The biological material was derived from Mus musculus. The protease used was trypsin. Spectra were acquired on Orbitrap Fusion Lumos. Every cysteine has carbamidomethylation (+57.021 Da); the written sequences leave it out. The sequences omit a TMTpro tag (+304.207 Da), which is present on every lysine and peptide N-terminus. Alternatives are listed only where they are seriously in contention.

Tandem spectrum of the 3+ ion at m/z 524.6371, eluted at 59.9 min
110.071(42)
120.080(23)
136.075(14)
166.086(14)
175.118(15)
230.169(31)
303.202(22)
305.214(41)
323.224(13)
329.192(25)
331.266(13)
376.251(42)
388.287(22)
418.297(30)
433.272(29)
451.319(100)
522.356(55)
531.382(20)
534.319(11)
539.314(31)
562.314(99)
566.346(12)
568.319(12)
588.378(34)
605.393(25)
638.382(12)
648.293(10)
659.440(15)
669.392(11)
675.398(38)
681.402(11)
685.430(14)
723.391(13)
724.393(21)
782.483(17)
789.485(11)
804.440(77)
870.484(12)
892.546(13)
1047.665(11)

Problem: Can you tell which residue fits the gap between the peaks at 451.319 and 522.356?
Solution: They sit 71.037 apart, and that matches alanine (A) (residue mass 71.037).

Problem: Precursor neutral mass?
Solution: 1570.889 Da. Working: subtract the proton mass 1.00728 from the m/z, then multiply by 3.

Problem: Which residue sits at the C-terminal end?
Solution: It is lysine (K).

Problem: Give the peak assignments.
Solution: 451.319 [y1 +K], 522.356 [y2 +A], 669.392 [y3 +M[Oxidation]], 433.272 [b1 +Q], 562.314 [b2 +E], 675.398 [b3 +I], 804.440 [b4 +E], 605.393 [y3-CH4SO], 534.319 [a2], 305.214 [cleaved tag]

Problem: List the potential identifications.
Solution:
* QEIEVM[Oxidation]AK - confident

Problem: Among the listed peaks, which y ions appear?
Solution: y1, y2 and y3.

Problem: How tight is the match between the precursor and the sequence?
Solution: With a calculated m/z of 524.6368, the error comes to +0.6 ppm.

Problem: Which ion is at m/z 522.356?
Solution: Peak m/z 522.356 -> y2: the last 2 residues (AK), charge 1+.